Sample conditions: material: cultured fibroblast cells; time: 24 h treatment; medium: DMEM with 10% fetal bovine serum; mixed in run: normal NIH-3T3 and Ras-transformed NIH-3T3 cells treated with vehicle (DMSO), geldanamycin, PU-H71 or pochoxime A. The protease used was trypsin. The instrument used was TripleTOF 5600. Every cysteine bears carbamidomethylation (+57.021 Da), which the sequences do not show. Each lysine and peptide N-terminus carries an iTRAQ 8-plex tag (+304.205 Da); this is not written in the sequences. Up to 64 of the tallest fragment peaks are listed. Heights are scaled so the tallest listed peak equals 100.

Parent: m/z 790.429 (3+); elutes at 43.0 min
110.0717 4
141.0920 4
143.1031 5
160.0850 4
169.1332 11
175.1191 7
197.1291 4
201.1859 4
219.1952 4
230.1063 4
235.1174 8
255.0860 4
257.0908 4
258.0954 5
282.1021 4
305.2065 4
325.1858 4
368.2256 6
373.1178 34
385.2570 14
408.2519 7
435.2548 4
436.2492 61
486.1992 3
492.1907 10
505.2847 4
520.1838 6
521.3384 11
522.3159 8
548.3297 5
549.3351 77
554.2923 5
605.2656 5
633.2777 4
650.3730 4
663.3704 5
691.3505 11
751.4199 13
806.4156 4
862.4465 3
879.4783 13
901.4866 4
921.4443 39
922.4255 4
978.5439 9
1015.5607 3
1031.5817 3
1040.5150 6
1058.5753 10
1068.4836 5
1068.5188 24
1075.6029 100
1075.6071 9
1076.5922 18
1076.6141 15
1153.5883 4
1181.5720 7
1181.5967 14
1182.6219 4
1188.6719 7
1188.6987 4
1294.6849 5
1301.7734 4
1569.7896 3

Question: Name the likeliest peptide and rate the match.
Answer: {"MIPCDFLIPVQTQHPIR": "99%"}

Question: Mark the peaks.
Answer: imm(H) 110.07; int PV-CO 169.13; y1 175.12; int PV 197.13; int HP 235.12; int PVQ 325.19; y3-NH3 368.23; int PCD 373.12; y3 385.26; a1 408.25; b1 436.25; int IPCD 486.20; y4-NH3 505.28; int PCDF 520.18; a2 521.34; y4 522.32; b2 549.34; int PVQTQ 554.29; y5 650.37; int PVQTQH 691.35; y6 751.42; b4 806.42; y14++ 862.45; y7 879.48; b5 921.44; y8 978.54; a6 1040.52; y9-NH3 1058.58; b6 1068.52; y9 1075.60; y9 isotope 1076.61; b7 1181.60; y10 1188.67; b8 1294.68; y11 1301.77

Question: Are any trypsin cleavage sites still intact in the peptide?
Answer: No missed sites.

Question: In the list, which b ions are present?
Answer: b1, b2, b4, b5, b6, b7 and b8.